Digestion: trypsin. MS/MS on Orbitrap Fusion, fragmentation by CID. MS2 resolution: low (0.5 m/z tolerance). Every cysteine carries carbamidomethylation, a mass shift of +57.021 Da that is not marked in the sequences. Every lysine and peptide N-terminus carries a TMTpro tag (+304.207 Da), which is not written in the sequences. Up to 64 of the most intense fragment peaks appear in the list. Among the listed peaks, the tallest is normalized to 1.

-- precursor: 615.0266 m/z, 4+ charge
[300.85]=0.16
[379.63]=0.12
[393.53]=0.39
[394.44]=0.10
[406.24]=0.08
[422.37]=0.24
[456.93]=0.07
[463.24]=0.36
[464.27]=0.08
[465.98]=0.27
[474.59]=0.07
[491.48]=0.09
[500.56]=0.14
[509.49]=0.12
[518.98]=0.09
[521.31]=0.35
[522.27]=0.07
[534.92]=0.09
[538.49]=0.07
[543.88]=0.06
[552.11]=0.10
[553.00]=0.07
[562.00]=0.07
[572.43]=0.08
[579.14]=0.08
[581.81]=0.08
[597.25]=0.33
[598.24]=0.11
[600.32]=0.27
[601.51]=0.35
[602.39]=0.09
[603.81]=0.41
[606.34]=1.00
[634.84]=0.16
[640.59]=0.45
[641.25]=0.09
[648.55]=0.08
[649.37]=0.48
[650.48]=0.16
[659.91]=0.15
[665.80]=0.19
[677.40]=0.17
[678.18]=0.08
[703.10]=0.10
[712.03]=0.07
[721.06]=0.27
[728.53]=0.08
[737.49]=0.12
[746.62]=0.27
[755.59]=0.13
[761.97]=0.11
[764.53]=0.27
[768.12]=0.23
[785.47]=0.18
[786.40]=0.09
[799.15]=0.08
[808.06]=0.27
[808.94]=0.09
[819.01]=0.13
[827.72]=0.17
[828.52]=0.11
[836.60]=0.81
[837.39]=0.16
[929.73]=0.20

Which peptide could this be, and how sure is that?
{"SEQHGSSSGSSSSYGQHGSGSR": "confident, 99%"}

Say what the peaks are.
836.60 y18++, 649.37 b3, 603.81 y19+++, 393.53 b4++ or y8++, 463.24 y5, 521.31 b2, 600.32 y6, 721.06 y15++, 465.98 b6++, 808.06 y17++, 764.53 y16++, 422.37 b5++, 929.73 b16++, 785.47 y8, 677.40 y14++, 300.85 y6++, 650.48 b3 M+1, 406.24 y4, 728.53 y7, 464.27 y5 M+1, 562.00 y11++, 522.27 b2 M+1

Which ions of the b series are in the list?
b2, b3, b5, b6 and b16.

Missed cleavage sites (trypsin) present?
Missed cleavages: none.

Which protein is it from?
Hornerin (HRNR, Q86YZ3), residues 970 to 991.

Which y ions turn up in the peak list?
y4, y5, y6, y7, y8, y11, y14, y15, y16, y17, y18 and y19.